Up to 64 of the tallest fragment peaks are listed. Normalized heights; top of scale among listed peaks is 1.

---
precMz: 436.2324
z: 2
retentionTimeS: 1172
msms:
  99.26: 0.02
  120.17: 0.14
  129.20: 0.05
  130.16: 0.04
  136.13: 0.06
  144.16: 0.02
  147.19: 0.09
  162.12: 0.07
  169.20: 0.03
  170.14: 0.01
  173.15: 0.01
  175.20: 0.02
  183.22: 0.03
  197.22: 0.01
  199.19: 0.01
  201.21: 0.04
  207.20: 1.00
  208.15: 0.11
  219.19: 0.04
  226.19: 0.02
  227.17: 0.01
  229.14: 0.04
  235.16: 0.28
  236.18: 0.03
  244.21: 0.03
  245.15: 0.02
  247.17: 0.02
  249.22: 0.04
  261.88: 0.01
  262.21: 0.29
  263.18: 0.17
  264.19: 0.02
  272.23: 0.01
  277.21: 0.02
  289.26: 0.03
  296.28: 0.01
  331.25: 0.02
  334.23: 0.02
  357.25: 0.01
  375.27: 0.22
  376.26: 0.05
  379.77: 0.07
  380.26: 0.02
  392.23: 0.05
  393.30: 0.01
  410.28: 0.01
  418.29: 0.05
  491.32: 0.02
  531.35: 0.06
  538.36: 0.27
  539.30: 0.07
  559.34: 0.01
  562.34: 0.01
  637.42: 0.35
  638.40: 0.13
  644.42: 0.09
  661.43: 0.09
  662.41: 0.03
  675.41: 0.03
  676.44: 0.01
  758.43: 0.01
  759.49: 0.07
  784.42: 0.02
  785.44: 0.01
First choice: SFVYLDK [0.99]
PTMs: none
Theoretical neutral mass: 870.4487 Da
Precursor error: +1.8 ppm
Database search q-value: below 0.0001
Protein's organism: Nitrosopumilus maritimus
Measured neutral mass: 870.450 Da
Order not fixed by the main ion series: S1-F2
Explained peaks:
120.17,Imm-F
129.20,y1-H2O
136.13,Imm-Y
147.19,y1
207.20,a2
235.16,b2
244.21,y2-H2O
262.21,y2
375.27,y3
376.26,y3 iso1
538.36,y4
539.30,y4 iso1
637.42,y5
638.40,y5 iso1

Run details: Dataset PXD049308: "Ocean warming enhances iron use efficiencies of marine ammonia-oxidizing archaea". This one is from Nitrosopumilus maritimus SCM1. Recorded for this sample: strain: SCM1; material: whole cells; medium: trace metal clean medium with 1 mM ammonia. Peptides were generated by digestion with trypsin. Data were collected on Orbitrap Fusion. Expect fragment mass errors of up to 0.5 m/z.